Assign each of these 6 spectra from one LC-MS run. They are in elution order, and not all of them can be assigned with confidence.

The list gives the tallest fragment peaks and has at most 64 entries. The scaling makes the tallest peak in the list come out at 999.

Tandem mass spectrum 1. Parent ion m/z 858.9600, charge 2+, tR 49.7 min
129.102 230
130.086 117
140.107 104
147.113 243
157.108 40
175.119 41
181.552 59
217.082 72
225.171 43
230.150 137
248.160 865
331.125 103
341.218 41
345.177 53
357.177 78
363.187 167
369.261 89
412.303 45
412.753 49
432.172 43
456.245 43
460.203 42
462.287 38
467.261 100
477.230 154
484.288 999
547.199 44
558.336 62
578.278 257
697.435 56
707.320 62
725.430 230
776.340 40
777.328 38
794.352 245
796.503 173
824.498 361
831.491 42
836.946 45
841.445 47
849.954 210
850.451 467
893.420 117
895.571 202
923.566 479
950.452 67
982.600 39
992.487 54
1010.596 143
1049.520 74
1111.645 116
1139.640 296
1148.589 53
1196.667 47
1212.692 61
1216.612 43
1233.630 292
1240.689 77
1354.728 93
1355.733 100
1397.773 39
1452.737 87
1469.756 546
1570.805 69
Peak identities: y1 = 147.113; y2 = 248.160; y3 = 363.187; y4 = 477.230; y5 = 578.278; y6 = 707.320; y7 = 794.352; y8 = 893.420; y9 = 992.487; y11 = 1233.630; b3 = 369.261; b4 = 484.288; b6 = 725.430; b7 = 824.498; b7²⁺ = 412.753; b8 = 923.566; b8²⁺ = 462.287; b9 = 1010.596; b10 = 1139.640; b11 = 1240.689; b12 = 1354.728; b13 = 1469.756; b14 = 1570.805; y1-H2O = 129.102; y1-NH3 = 130.086; y2-H2O = 230.150; y3-H2O = 345.177; y4-NH3 = 460.203; y7-H2O = 776.340; y7-NH3 = 777.328; y11-NH3 = 1216.612; b4-NH3 = 467.261; b13-NH3 = 1452.737; a6 = 697.435; a7 = 796.503; a8 = 895.571; a9 = 982.600; a10 = 1111.645; a11 = 1212.692; prec-H2O²⁺ = 849.954; prec-NH3²⁺ = 850.451; internal SE = 217.082; internal TND = 331.125; internal GK[Propionyl]V = 341.218; internal DGK[Propionyl] = 357.177; internal SETN = 432.172; internal VDGK[Propionyl] = 456.245; b12+i = 1355.733
Likeliest peptide: RIVDGK[Propionyl]VVSETNDTK
Confidence: 90%
Also possible: none found
PTMs: propionylation on K6
Protein match: Keratin, type I cytoskeletal 18 (KRT18, P05783)
Location: 412-426
Protein's organism: Homo sapiens

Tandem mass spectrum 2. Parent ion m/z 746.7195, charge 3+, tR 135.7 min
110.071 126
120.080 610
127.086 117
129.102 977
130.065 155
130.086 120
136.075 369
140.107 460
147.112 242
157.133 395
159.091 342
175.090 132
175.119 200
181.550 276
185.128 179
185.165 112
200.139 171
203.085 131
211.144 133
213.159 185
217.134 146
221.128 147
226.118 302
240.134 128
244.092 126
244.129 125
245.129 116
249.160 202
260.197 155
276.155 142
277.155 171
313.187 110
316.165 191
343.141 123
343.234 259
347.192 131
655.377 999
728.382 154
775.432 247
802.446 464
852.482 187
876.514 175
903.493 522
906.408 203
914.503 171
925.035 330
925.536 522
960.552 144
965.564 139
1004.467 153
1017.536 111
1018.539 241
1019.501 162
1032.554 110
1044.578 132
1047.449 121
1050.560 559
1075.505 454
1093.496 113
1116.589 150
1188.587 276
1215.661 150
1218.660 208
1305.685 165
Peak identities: y1 = 147.112; y3 = 343.234; y6 = 655.377; y7 = 802.446; y8 = 903.493; y9 = 1050.560; b2 = 185.128; b3 = 313.187; b9 = 1004.467; b10 = 1075.505; b11 = 1188.587; y1-H2O = 129.102; y1-NH3 = 130.086; y9-H2O = 1032.554; a2 = 157.133; internal GN[Deamidated]A = 244.092; Imm-F = 120.080
Likeliest peptide: ALQDFKEGN[Deamidated]AIFTFPNTPVK
Confidence: 95%
Also possible: none found
PTMs: deamidation on N9
Protein match: Sulfide:quinone oxidoreductase, mitochondrial (SQOR, Q9Y6N5)
Location: 181-200
Protein's organism: Homo sapiens

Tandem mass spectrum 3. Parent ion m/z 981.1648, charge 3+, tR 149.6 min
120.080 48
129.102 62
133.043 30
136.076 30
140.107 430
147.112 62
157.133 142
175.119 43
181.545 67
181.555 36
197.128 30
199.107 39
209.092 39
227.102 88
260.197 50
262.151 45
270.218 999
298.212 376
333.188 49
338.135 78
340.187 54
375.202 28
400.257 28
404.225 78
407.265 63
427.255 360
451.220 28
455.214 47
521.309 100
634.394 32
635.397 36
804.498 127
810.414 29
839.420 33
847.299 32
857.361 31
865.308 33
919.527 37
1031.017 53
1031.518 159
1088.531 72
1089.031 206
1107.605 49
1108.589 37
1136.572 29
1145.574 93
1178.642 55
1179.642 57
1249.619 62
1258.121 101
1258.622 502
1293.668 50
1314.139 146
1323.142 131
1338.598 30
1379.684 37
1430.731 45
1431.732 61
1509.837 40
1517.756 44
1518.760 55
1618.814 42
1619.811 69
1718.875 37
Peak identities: y1 = 147.112; y2 = 260.197; y3 = 407.265; y4 = 521.309; y5 = 634.394; y7 = 804.498; y8 = 919.527; y10 = 1107.605; y11 = 1178.642; y12 = 1293.668; y13 = 1430.731; y14 = 1517.756; y15 = 1618.814; y20²⁺ = 1031.017; y21²⁺ = 1088.531; y24²⁺ = 1258.121; b2 = 298.212; b3 = 427.255; y1-H2O = 129.102; y25-NH3²⁺ = 1314.139; a1 = 157.133; a2 = 270.218; internal EP-CO = 199.107; internal EP-H2O = 209.092; internal EP = 227.102; internal IEP = 340.187; internal INF = 375.202; internal PELD = 455.214; Imm-F = 120.080; y11+i = 1179.642; y13+i = 1431.732; y14+i = 1518.760; y15+i = 1619.811
Likeliest peptide: K[Propionyl]IEPELDGSAQVTSHDASTN[Deamidated]GLINFIK
Confidence: 40%
Also possible: none found

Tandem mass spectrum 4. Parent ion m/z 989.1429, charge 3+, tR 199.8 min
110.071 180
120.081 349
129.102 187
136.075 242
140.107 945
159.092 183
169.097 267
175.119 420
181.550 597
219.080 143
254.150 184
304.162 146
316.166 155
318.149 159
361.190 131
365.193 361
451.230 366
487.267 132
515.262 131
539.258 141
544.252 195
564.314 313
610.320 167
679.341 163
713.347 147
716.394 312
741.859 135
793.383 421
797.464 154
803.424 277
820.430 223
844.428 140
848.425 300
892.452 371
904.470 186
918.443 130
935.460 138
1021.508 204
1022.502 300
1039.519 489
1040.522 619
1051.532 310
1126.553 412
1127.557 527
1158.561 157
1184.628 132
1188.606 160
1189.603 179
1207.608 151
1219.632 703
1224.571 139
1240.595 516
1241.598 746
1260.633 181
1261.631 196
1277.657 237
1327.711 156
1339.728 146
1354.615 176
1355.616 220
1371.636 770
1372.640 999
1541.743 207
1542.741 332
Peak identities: y1 = 175.119; y2 = 304.162; y3 = 451.230; y4 = 564.314; y5 = 679.341; y6 = 793.383; y7 = 892.452; y8 = 1039.519; y9 = 1126.553; y10 = 1240.595; y11 = 1371.636; y13 = 1541.743; b3 = 365.193; b8 = 848.425; b9 = 935.460; b12 = 1277.657; y8-H2O = 1021.508; y11-NH3 = 1354.615; b11-H2O = 1188.606; a8 = 820.430; internal AM[Oxidation] = 219.080; internal M[Oxidation]GI = 318.149; internal FVN = 361.190; Imm-H = 110.071; Imm-F = 120.081; y8+i = 1040.522; y9+i = 1127.557; b11-H2O+i = 1189.603; y10+i = 1241.598; y11-NH3+i = 1355.616; y11+i = 1372.640; y13+i = 1542.741
Likeliest peptide: QVHPDTGISSK[Propionyl]AM[Oxidation]GIMNSFVNDIFER
Confidence: 90%
Also possible: none found
PTMs: propionylation on K11 and oxidation on M13

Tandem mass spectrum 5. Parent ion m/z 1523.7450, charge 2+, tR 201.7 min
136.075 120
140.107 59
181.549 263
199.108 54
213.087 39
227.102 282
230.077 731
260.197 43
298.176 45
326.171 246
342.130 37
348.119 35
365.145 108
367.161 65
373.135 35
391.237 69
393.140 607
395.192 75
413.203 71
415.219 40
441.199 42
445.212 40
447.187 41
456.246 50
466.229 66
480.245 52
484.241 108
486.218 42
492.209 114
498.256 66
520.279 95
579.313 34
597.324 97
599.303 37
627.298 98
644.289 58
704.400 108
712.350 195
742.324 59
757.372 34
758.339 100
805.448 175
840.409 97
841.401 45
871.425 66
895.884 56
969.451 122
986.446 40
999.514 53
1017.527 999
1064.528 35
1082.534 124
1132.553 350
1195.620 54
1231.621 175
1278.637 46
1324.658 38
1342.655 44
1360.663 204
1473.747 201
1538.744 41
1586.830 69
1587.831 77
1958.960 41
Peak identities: y2 = 260.197; y3 = 391.237; y4 = 520.279; y5 = 704.400; y6 = 805.448; y8 = 1017.527; y9 = 1132.553; y10 = 1231.621; y11 = 1360.663; y12 = 1473.747; y13 = 1586.830; y16 = 1958.960; b2 = 230.077; b3 = 393.140; b4 = 492.209; y8-H2O = 999.514; y11-H2O = 1342.655; a3 = 365.145; internal PE-CO = 199.108; internal DP = 213.087; internal PE = 227.102; internal VPE = 326.171; internal DQE = 373.135; internal PEVS = 413.203; internal TK[Propionyl]E = 415.219; internal EVDP = 441.199; internal K[Propionyl]EM = 445.212; internal PEVSA = 484.241; internal LDQE = 486.218; internal PDTK[Propionyl] = 498.256; internal PEVSAL = 597.324; internal PDTK[Propionyl]E = 627.298; internal PDTK[Propionyl]EM = 758.339; Imm-Y = 136.075; y13+i = 1587.831
Likeliest peptide: DNYVPEVSALDQEIIEVDPDTK[Propionyl]EMLK
Confidence: 90%
Also possible: none found
PTMs: propionylation on K22
Protein match: Small ribosomal subunit protein eS17 (RPS17, P08708)
Location: 82-107
Protein's organism: Homo sapiens

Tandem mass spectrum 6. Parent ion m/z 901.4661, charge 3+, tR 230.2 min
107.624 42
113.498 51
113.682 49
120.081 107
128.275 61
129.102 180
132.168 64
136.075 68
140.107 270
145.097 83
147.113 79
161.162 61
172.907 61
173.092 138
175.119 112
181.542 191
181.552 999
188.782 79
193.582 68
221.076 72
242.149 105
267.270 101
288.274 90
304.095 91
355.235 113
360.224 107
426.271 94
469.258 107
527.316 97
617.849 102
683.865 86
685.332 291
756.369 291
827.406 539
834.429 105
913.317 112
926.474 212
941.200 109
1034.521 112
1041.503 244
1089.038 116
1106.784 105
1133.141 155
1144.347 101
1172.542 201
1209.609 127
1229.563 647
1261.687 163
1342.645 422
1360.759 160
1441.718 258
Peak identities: y1 = 175.119; y3 = 469.258; y5 = 685.332; y6 = 756.369; y7 = 827.406; y8 = 926.474; y9 = 1041.503; y10 = 1172.542; y11 = 1229.563; y12 = 1342.645; y13 = 1441.718; b2 = 173.092; b5 = 527.316; b10 = 1034.521; b12 = 1261.687; b13 = 1360.759; a2 = 145.097; internal GK[Propionyl] = 242.149; internal GMD = 304.095; internal IGK[Propionyl] = 355.235; internal AIGK[Propionyl] = 426.271; Imm-F = 120.081; Imm-Y = 136.075
Likeliest peptide: TAIGK[Propionyl]AGYTDKVVIGMDVAASEFFR
Confidence: 85%
Also possible: TAIGKAGYTDK[Propionyl]VVIGMDVAASEFFR (confidence 5%)
The doubt is over which residue is modified.
PTMs: propionylation on K5
Protein match: Alpha-enolase (ENO1, P06733)
Location: 229-253
Protein's organism: Homo sapiens

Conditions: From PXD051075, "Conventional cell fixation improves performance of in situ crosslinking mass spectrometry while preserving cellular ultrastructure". Species listed for the study: Escherichia coli and Homo sapiens. Experimental condition: strain: A549; material: cells; treatment: no fixation; dose: 1 mM labeling reagent; time: 30 min labeling; medium: Ham's F-12K with 10% FBS. Digestion of the proteins employed trypsin. Note that the data were acquired on Orbitrap Eclipse with HCD fragmentation.